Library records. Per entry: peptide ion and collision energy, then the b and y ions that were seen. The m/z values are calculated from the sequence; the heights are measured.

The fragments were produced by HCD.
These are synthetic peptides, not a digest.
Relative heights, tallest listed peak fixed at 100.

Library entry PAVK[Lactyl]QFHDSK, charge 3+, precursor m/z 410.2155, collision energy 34
147.113	100 [y1]
234.145	49 [y2]
169.097	45 [b2]
486.231	26 [y4]
349.172	25 [y3]
961.474	21 [y7]
633.299	21 [y5]
268.166	16 [b3]
468.282	11 [b4]
481.241	11 [y7^2]
298.674	10 [b5^2]
498.251	8 [b8^2]
761.358	7 [y6]
596.340	6 [b5]
243.619	5 [y4^2]
530.775	5 [y8^2]
743.409	5 [b6]

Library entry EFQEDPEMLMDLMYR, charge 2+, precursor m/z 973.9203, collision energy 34
1298.594	100 [y10]
582.307	35 [y4]
941.458	20 [y7]
828.374	19 [y6]
1072.499	19 [y8]
175.119	17 [y1]
1413.621	13 [y11]
697.334	12 [y5]
1542.664	10 [y12]
405.177	9 [b3]
338.182	8 [y2]
469.223	8 [y3]
1201.541	8 [y9]
277.118	5 [b2]
471.233	3 [y7^2]
534.219	1 [b4]
1670.722	1 [y13]

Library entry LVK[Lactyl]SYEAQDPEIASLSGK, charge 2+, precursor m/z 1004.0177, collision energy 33
901.499	100 [y9]
413.276	47 [b3]
562.320	36 [y6]
491.282	33 [y5]
1215.622	30 [y12]
291.166	30 [y3]
1016.526	30 [y10]
1594.760	22 [y15]
675.404	21 [y7]
1144.584	16 [y11]
1344.664	15 [y13]
1507.728	15 [y14]
404.250	14 [y4]
147.113	14 [y1]
213.160	12 [b2]
204.134	11 [y2]
500.308	8 [b4]
804.446	4 [y8]

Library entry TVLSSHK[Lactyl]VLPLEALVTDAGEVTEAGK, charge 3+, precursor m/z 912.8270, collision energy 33
1037.599	100 [b9]
1077.506	49 [y11]
924.515	37 [b8]
790.394	25 [y8]
724.411	25 [b13^2]
1176.574	24 [y12]
976.458	19 [y10]
505.262	19 [y5]
861.431	18 [y9]
688.893	15 [b12^2]
567.830	15 [b10^2]
1447.816	14 [b13]
825.446	14 [b7]
275.171	12 [y3]
604.330	11 [y6]
201.123	11 [b2]
404.214	8 [y4]
204.134	8 [y2]
1247.736	7 [b11]
624.372	6 [b11^2]
1376.778	6 [b12]
147.113	6 [y1]
733.373	5 [y7]
519.303	5 [b9^2]
462.761	5 [b8^2]
1560.900	4 [b14]
625.330	4 [b6]
1289.658	4 [y13]
1360.695	4 [y14]
314.207	3 [b3]
780.953	3 [b14^2]
1489.738	2 [y15]
1659.968	1 [b15]
938.525	1 [b17^2]
1134.652	1 [b10]
1699.875	1 [y17]
401.239	1 [b4]
850.441	1 [y17^2]
881.011	1 [b16^2]
1116.610	1 [b21^2]

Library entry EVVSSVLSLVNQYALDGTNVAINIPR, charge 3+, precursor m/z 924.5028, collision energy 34
683.420	100 [y6]
272.172	90 [y2]
1054.600	69 [y10]
1169.627	69 [y11]
499.293	60 [y9^2]
499.299	60 [y4]
175.119	56 [y1]
229.118	52 [b2]
1282.711	50 [y12]
1353.749	46 [y13]
612.383	42 [y5]
896.531	41 [y8]
782.488	34 [y7]
385.256	32 [y3]
997.579	22 [y9]
328.187	17 [b3]
714.403	12 [b7]

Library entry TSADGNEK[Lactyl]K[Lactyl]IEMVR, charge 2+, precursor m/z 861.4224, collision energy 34
175.119	100 [y1]
534.270	23 [y4]
847.471	22 [y6]
647.354	19 [y5]
1047.587	16 [y7]
1290.672	12 [y9]
1347.694	12 [y10]
1176.629	11 [y8]
405.228	9 [y3]
189.087	7 [b2]
1462.721	7 [y11]
274.187	5 [y2]

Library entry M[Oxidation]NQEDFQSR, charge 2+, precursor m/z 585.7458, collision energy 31
781.348	100 [y6]
652.305	73 [y5]
537.278	72 [y4]
909.406	62 [y7]
262.086	52 [b2]
262.151	47 [y2]
390.210	39 [y3]
175.119	30 [y1]
390.144	26 [b3]
1023.449	24 [y8]
519.187	8 [b4]
512.228	5 [y8^2]
269.143	1 [y4^2]
634.214	1 [b5]

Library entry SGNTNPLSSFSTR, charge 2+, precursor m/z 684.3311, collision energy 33
894.468	100 [y8]
684.331	22 [y6]
1008.511	18 [y9]
797.415	9 [y7]
597.299	9 [y5]
1109.559	6 [y10]
360.151	6 [b4]
259.104	6 [b3]
447.738	6 [y8^2]
175.119	4 [y1]
145.061	4 [b2]
510.267	4 [y4]
363.199	4 [y3]
474.194	2 [b5]
276.167	1 [y2]

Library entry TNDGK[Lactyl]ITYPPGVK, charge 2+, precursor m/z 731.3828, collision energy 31
497.308	100 [y5]
147.113	68 [y1]
400.255	43 [y4]
761.419	37 [y7]
874.503	33 [y8]
1131.641	29 [y10]
246.181	25 [y2]
216.098	20 [b2]
331.125	19 [b3]
660.372	19 [y6]
588.262	11 [b5]
658.330	11 [b12^2]
388.146	10 [b4]
965.457	8 [b8]
303.203	6 [y3]
1074.619	4 [y9]
1216.584	3 [b11]
580.285	2 [b10^2]
566.324	1 [y10^2]
351.177	1 [b6^2]

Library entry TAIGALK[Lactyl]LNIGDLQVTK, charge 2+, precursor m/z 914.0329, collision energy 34
760.420	100 [y7]
1100.631	99 [y10]
987.547	85 [y9]
173.092	71 [b2]
588.372	62 [y5]
248.160	60 [y2]
414.235	51 [b5]
1300.747	49 [y11]
873.504	42 [y8]
475.287	41 [y4]
347.229	40 [y3]
147.113	34 [y1]
343.198	28 [b4]
1413.831	21 [y12]
286.176	18 [b3]
727.435	16 [b7]
1541.890	16 [y14]
703.398	14 [y6]
527.319	11 [b6]
1067.646	5 [b10]
840.519	4 [b8]

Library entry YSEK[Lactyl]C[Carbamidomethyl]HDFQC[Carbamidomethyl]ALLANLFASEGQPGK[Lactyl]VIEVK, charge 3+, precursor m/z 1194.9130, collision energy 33
941.567	100 [y8]
147.113	32 [y1]
1342.721	30 [y12]
1126.647	29 [y10]
1413.758	29 [y13]
1666.818	29 [y28^2]
246.181	27 [y2]
488.308	27 [y4]
587.376	21 [y5]
1560.827	16 [y14]
375.224	16 [y3]
471.287	9 [y8^2]
844.514	9 [y7]

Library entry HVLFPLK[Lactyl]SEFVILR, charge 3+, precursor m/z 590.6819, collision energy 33
863.499	100 [y7]
497.287	78 [b4]
647.424	47 [y5]
1063.615	29 [y8]
707.424	26 [b6]
776.466	26 [y6]
500.355	24 [y4]
237.135	22 [b2]
401.287	21 [y3]
350.219	21 [b3]
175.119	15 [y1]
288.203	10 [y2]
907.540	5 [b7]
297.674	4 [b5^2]
594.340	4 [b5]
1123.615	4 [b9]
1176.699	2 [y9]
454.274	2 [b7^2]
994.572	2 [b8]
497.790	1 [b8^2]
1270.683	1 [b10]
532.311	1 [y8^2]
637.379	1 [y10^2]
324.216	1 [y5^2]
1273.751	1 [y10]
249.147	1 [b4^2]
250.681	1 [y4^2]